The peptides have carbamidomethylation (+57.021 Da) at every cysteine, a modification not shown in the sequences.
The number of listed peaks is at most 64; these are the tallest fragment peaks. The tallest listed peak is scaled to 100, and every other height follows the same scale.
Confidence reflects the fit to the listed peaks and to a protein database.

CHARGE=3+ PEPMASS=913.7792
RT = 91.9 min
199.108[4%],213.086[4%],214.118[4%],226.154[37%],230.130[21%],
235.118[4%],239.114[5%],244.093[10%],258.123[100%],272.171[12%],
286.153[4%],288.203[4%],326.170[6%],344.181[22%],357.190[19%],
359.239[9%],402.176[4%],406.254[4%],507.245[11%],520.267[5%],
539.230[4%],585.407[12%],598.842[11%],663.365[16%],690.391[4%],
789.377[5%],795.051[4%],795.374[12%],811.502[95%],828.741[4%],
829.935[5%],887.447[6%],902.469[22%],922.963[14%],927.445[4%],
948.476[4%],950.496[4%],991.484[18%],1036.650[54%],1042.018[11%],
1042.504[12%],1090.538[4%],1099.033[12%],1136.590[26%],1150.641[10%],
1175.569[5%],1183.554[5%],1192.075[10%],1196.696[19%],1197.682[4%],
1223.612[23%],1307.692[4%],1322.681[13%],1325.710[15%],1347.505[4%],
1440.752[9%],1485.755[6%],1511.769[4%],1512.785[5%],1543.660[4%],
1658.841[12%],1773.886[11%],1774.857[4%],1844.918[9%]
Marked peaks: y2+ +IR = 288.20 | y3+ +A = 359.24 | y5+ +LL = 585.41 | y7+ +PE = 811.50 | y7++ = 406.25 | y9+ +PK = 1036.65 | y10++ +C = 598.84 | y11+ +E = 1325.71 | y11++ = 663.37 | y12+ +D = 1440.75 | y13+ +A = 1511.77 | y14+ +F = 1658.84 | y14++ = 829.94 | y15+ +D = 1773.89 | y15++ = 887.45 | y16+ +A = 1844.92 | y16++ = 922.96 | y17++ +H = 991.48 | y18++ +T = 1042.02 | y19++ +N = 1099.03 | y20++ +W = 1192.08 | y20+++ = 795.05 | b2+ +AW = 258.12 | b3+ +V = 357.19 | b13+ = 1543.66 | y20-NH3++ = 1183.55 | a2+ = 230.13 | int. PK = 226.15 | int. TH = 239.11 | int. WV = 286.15 | int. WNT = 402.18 | y13+ M+1 = 1512.79
Putative peptide: AWVWNTHADFADECPKPELLAIR (prob. 0.99)
Formula: C125H183N33O35S; Monoisotopic mass: 2738.3275 Da; Matched intensity: 66%; Backbone bonds with an ion: 17 of 22; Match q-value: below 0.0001; Order taken from the database: A1-W2, P15-K16, P17-E18, I22-R23

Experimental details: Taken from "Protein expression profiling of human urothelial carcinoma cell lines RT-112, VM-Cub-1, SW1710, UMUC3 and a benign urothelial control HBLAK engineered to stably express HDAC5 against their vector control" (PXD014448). The sample under study is from Homo sapiens. Experimental condition: strain: SW1710; material: cultured cells; genotype: HDAC5 overexpression (lentiviral); health: urothelial carcinoma; medium: DMEM GlutaMAX with 10% fetal calf serum. Digestion was done with trypsin. MS/MS on Q Exactive, fragmentation by HCD.